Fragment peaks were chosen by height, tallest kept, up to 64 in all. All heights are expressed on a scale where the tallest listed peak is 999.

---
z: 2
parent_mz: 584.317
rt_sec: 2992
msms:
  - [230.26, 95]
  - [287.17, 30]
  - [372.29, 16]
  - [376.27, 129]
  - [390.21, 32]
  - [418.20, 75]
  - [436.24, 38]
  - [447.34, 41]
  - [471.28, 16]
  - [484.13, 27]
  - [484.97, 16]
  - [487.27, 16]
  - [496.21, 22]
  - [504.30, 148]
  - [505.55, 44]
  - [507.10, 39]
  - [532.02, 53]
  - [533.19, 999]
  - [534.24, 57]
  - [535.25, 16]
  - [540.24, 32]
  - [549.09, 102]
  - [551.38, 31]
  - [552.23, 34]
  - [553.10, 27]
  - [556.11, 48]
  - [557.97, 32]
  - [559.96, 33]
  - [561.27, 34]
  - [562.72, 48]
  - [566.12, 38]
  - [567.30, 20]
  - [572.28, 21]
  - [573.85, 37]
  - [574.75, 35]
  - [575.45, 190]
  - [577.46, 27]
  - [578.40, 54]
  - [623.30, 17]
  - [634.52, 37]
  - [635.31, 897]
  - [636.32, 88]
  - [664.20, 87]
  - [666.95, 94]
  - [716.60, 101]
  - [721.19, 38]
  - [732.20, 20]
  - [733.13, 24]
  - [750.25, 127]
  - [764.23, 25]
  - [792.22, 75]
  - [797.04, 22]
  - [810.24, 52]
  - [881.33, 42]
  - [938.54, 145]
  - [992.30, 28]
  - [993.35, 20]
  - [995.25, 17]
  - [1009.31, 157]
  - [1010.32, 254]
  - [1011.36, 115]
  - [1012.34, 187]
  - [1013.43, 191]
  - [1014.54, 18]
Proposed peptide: [TMT6plex]-GMDMGAK[TMT6plex]
Confidence in the match: 99%
Bond coverage: 6 of 6 | Source protein: Prolow-density lipoprotein receptor-related protein 1 (Lrp1, Q91ZX7) | Location: 541-547 | Species: Mus musculus | Measured neutral mass: 1166.619 Da | Residues whose order the peaks leave open: none
Labelled peaks: 376.27 y1 +K[TMT6plex], 447.34 y2 +A, 504.30 y3 +G, 635.31 y4 +M, 750.25 y5 +D, 881.33 y6 +M, 287.17 b1 +[TMT6plex]-G, 418.20 b2 +M, 533.19 b3 +D, 664.20 b4 +M, 721.19 b5 +G, 792.22 b6 +A, 390.21 a2, 575.45 precursor-H2O++, 534.24 b3 M+1, 636.32 y4 M+1

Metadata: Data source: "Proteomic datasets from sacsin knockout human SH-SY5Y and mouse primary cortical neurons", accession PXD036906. The sample was obtained from Mus musculus. Enzyme: trypsin. Precursor fragmentation: CID. MS2 resolution: low (0.5 m/z tolerance).